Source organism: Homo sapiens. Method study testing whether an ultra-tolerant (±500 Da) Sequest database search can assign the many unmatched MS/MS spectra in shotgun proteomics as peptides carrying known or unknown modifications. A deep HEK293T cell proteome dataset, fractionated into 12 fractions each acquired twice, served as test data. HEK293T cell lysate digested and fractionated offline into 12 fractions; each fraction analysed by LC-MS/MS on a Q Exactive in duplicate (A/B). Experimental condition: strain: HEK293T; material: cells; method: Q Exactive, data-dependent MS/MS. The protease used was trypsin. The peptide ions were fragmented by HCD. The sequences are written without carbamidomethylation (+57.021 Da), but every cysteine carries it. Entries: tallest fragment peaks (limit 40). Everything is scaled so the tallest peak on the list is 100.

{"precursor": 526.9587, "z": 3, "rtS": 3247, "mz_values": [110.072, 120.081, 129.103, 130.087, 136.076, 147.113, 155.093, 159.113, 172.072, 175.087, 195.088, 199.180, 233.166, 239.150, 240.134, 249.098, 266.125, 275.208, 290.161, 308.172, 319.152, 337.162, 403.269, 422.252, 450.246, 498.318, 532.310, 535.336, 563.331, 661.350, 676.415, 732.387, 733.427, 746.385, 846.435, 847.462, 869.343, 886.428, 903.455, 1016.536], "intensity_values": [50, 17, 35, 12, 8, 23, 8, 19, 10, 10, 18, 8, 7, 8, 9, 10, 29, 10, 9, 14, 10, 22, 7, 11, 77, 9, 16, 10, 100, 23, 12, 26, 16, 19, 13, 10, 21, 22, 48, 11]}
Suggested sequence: HQAILLGNAEEQKK, firm, 99%
Modified residues: none; Molecular formula: C68H115N21O22; Theoretical neutral mass: 1577.8526 Da; Precursor error: +1.1 ppm; Backbone bonds with an ion: 12 of 13; Neutral mass: 1577.854 Da; Order taken from the database: H1-Q2
Peak identities:
110.07: imm(H)
129.10: y(1)-18
130.09: y(1)-17
147.11: y(1)
172.07: GN internal
249.10: b(2)-17
266.13: b(2)
275.21: y(2)
319.15: b(3)-18
337.16: b(3)
403.27: y(3)
422.25: a(4)
450.25: b(4)
532.31: y(4)
535.34: a(5)
563.33: b(5)
661.35: y(5)
676.42: b(6)
732.39: y(6)
846.44: y(7)
886.43: y(8)-17
903.46: y(8)
1016.54: y(9)